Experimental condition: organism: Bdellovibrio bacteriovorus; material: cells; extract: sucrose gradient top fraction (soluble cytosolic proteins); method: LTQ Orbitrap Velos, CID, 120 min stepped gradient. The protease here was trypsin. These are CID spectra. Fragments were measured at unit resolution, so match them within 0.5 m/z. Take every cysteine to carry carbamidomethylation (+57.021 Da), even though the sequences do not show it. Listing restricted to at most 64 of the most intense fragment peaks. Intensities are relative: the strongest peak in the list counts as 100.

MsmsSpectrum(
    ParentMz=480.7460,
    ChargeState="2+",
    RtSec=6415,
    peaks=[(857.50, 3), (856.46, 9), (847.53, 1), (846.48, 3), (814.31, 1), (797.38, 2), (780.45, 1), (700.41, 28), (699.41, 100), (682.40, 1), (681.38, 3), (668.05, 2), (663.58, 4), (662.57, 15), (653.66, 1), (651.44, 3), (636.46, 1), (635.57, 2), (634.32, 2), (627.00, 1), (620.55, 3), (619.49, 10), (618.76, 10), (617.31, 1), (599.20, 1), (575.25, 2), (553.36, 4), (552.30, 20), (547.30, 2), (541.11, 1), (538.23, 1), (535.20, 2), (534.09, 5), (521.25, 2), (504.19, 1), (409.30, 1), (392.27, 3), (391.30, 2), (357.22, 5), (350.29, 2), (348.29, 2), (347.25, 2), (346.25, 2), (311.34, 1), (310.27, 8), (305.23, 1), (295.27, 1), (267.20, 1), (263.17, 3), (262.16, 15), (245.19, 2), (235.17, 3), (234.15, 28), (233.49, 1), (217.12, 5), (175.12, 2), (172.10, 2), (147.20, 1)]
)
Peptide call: NFFEIYK, secure, 99%
Elemental formula: C48H65N9O12 | Error: +2.3 ppm | Matched intensity: 63% | Cleavages seen: 4 of 6 | Measured neutral mass: 959.477 Da | Residues whose order the peaks leave open: E4-I5, Y6-K7
What each peak is:
mz,ion
699.41,y5
700.41,y5 iso1
234.15,a2
552.30,y4
262.16,b2
310.27,y2
553.36,y4 iso1
681.38,y5-H2O
846.48,y6
651.44,b5
392.27,b3-NH3
847.53,y6 iso1